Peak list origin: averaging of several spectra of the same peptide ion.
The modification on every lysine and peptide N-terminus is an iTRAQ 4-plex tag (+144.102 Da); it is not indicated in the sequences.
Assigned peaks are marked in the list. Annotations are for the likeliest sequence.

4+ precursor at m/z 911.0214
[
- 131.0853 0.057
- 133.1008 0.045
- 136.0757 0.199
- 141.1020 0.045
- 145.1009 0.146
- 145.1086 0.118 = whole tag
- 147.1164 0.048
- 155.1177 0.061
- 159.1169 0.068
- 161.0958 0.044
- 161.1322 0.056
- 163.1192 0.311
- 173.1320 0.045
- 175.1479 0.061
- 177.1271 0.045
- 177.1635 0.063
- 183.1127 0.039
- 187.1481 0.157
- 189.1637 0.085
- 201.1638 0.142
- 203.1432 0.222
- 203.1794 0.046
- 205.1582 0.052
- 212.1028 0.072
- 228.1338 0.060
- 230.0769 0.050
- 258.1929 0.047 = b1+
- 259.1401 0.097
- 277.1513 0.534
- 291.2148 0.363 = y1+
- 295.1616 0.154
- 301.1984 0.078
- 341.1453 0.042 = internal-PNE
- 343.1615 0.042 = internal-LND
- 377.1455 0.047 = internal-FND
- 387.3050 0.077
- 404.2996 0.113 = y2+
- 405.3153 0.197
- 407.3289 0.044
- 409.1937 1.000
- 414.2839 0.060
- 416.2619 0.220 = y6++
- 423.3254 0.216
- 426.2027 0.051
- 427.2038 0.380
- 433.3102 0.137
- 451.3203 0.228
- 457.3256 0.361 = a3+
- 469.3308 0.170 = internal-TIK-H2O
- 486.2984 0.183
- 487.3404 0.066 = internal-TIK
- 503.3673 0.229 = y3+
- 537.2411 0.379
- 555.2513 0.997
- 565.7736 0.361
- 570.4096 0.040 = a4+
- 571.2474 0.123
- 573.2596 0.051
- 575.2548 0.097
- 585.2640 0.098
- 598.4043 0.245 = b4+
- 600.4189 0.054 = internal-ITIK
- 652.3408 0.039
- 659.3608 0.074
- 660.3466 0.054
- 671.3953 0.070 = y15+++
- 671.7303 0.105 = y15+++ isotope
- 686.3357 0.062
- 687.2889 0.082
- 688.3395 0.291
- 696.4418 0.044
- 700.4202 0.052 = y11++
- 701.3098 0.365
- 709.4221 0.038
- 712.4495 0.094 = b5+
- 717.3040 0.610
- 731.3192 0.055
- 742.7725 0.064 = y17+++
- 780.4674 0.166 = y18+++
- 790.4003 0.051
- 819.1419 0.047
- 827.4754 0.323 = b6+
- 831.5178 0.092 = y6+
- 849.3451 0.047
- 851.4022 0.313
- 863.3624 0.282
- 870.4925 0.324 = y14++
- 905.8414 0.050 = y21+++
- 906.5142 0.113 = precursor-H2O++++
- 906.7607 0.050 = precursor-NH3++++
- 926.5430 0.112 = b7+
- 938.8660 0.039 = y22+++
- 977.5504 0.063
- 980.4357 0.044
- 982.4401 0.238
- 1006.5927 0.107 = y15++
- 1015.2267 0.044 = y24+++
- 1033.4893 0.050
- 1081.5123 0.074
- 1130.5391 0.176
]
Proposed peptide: INILNDVFNDITIKPNENILLDRGDVIK
Conf.: 0.99
Modifications: only the fixed ones
Formula: C155[13C]9H274N41[15N]3O48
Calculated monoisotopic mass: 3640.0565 Da
Intensity explained: 27%
Source protein: Niemann-Pick type C1-related protein (NCR1, Q8I266)
Location: 891-918
Residues the ladder does not order: N2-L4, F8-D10, T12-I13, P15-E17, N18-D22, R23-D25

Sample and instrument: The sample originates from Plasmodium falciparum. The data were collected using HCD fragmentation.